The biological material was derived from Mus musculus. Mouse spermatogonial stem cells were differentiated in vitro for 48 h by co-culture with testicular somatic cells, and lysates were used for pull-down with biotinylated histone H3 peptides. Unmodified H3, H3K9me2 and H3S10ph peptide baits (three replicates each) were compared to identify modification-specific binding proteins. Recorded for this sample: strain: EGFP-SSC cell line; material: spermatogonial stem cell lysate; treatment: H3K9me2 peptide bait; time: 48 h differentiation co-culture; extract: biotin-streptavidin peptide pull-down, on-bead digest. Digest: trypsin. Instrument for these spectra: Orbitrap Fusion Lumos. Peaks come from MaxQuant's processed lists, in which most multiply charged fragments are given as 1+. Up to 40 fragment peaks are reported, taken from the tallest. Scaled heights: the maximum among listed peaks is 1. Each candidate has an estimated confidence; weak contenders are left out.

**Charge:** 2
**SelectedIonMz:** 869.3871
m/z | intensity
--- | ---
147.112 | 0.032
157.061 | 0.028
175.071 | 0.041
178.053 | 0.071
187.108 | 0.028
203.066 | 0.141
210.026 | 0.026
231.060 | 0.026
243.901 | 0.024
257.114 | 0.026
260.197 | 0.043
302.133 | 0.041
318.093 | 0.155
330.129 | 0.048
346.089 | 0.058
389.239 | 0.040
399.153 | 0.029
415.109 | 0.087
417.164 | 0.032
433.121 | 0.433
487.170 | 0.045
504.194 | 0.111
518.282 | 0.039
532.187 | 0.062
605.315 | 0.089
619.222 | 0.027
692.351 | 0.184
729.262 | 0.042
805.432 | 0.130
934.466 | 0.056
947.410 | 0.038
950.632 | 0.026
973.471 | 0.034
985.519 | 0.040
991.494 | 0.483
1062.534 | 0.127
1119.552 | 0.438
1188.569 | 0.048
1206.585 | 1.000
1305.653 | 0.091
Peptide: SDDDVSGAGELSSEELK, probability 0.99
Mods: none
Molecular formula: C69H112N18O34
Calculated mass: 1736.7588 Da
Matched intensity: 91%
Cleavages seen: 15 of 16
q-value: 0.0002
Neutral mass: 1736.760 Da
Order not fixed by the main ion series: S1-D2
Annotated peaks:
m/z 147.112: y1
m/z 175.071: a2
m/z 187.108: internal-VS
m/z 203.066: b2
m/z 231.060: internal-DD
m/z 260.197: y2
m/z 302.133: internal-DVS
m/z 318.093: b3
m/z 330.129: internal-DDV
m/z 346.089: internal-DDD
m/z 389.239: y3
m/z 415.109: b4-H2O
m/z 417.164: internal-DDVS
m/z 433.121: b4
m/z 504.194: a5
m/z 518.282: y4
m/z 532.187: b5
m/z 605.315: y5
m/z 619.222: b6
m/z 692.351: y6
m/z 729.262: b8-H2O
m/z 805.432: y7
m/z 934.466: y8
m/z 991.494: y9
m/z 1062.534: y10
m/z 1119.552: y11
m/z 1188.569: y12-H2O
m/z 1206.585: y12
m/z 1305.653: y13